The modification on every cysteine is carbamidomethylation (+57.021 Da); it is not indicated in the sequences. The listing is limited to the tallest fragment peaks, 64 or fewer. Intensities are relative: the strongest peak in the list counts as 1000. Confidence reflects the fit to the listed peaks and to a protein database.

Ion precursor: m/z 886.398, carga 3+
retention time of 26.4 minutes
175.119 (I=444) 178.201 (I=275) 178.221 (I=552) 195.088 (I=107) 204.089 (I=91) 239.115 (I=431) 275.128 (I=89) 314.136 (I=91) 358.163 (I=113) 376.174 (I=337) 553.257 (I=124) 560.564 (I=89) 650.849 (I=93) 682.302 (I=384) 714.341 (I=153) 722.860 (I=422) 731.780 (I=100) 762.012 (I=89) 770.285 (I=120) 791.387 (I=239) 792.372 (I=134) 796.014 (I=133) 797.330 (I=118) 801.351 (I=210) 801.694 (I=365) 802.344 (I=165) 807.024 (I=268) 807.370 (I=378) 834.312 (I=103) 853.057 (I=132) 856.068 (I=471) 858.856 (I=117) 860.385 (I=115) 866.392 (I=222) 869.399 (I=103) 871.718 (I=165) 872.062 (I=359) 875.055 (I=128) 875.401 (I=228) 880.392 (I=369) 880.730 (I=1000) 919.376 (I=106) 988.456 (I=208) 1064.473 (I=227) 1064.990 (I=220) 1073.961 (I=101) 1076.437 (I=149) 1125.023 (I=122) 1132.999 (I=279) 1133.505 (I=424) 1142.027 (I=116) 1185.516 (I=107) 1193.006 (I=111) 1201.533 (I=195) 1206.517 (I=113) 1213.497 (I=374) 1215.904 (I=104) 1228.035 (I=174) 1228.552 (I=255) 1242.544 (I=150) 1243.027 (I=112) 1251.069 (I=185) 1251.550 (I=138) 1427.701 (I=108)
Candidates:
- THHHSCCRHPPSPIRDECFAR (confident)
Chemical formula: C109H165N41O32S3
Monoisotopic mass: 2656.1706 Da
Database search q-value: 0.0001
Source protein: Extracellular matrix protein 1 (ECM1, A0A5K1UPK1)
Location: 405-425
Organism: Macaca mulatta
Observed mass: 2656.172 Da
Order not fixed by the main ion series: T1-H2, H4-R8, P10-R15
Matched peaks: y_1 (175.119) | b_2 (239.115) | int. HH (275.128) | b_3-H2O (358.163) | b_3 (376.174) | y_4 (553.257) | y_5 (682.302) | y_12-NH3++ (714.341) | y_12++ (722.860) | y_13++ (791.387) | y_6 (797.330) | precursor-H2O+++ (880.392) | precursor-NH3+++ (880.730) | b_16++ (988.456) | y_17-NH3++ (1064.473) | b_8 (1076.437) | b_18++ (1132.999) | b_18++ M+1 (1133.505) | y_19-NH3++ (1201.533) | b_19++ (1206.517) | b_9 (1213.497) | y_12-NH3 (1427.701)

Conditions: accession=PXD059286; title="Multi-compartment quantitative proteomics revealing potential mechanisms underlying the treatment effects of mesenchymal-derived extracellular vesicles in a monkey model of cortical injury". The origin of the sample is Macaca mulatta. Sample details: material: depleted plasma; health: cortical injury of primary motor cortex; time: 14 days after injury (before second infusion). Cleavage enzyme: trypsin. Mass spectrometer: Orbitrap Fusion Lumos. Fragmentation method: HCD.